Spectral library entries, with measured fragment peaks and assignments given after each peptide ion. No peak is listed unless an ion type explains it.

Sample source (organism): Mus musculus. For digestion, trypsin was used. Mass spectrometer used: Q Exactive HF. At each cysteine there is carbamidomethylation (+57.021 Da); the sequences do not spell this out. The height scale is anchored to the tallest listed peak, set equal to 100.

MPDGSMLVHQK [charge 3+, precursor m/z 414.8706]
110.072 59 H immonium
129.102 47 y1-18
130.086 22 y1-17
147.113 31 y1
173.056 12 internal DG
185.092 32 internal PD-28
213.087 37 internal PD
237.135 63 internal VH
257.161 50 y2-18
258.145 67 y2-17
260.087 12 internal DGS
266.125 64 internal HQ
270.108 27 internal PDG
275.171 44 y2
350.219 15 internal LVH
357.139 22 internal PDGS
365.194 17 internal VHQ
412.231 100 y3
470.169 22 b5-18
488.178 18 b5
511.301 48 y4
624.383 32 y5
755.419 8 y6
899.475 18 y8
1014.508 17 y9
1111.555 10 y10
Chance of being right: 0.99

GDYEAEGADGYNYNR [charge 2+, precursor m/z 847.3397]
129.065 9 internal GA
136.076 100 Y immonium
158.092 10 y1-17
175.119 32 y1
201.087 10 internal EA
265.118 17 internal YE-28
289.161 8 y2
293.114 30 internal YE
336.117 9 b3
566.266 9 y4
786.348 49 y6
901.379 18 y7
1029.442 20 y9
1158.490 11 y10
Chance of being right: 0.99

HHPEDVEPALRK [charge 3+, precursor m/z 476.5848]
110.072 44 H immonium
129.102 15 y1-18
130.087 11 y1-17
147.113 13 y1
169.097 8 internal PA
247.130 11 a2
275.125 76 b2
342.128 18 internal PED
416.299 11 y3
438.283 9 internal PALR
479.191 13 internal HPED
487.334 21 y4
584.388 100 y5
616.248 66 b5
687.321 7 a6
695.421 15 y6-18
715.315 12 b6
Chance of being right: 0.99

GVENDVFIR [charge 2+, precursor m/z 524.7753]
120.081 29 F immonium
129.102 100 a2
157.097 25 b2
175.119 42 y1
230.077 6 internal ND
233.165 8 internal FI-28
261.159 6 internal FI
271.176 11 y2-17
288.203 16 y2
329.147 8 internal NDV
341.109 11 internal END-18
359.120 6 internal END
418.246 11 y3-17
435.272 52 y3
458.191 5 internal VEND
534.340 57 y4
649.367 23 y5
746.384 6 y6-17
763.408 32 y6
874.450 6 y7-18
892.453 36 y7
Chance of being right: 0.99

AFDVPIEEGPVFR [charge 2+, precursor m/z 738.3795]
120.081 25 F immonium
155.081 2 internal GP
175.119 10 y1
183.149 24 internal PI-28
191.118 46 a2
211.144 9 internal PI
219.113 45 b2
243.133 2 internal IE
263.103 23 internal FD
305.161 5 y2-17
322.187 4 y2
334.140 99 b3
340.187 6 internal PIE
469.229 3 internal PIEE
501.282 2 y4-17
518.310 5 y4
558.305 4 y5-17
575.330 40 y5
704.372 20 y6
815.411 4 y7-18
833.415 30 y7
946.499 13 y8
1043.551 100 y9
1142.620 2 y10
1257.647 4 y11
Chance of being right: 0.99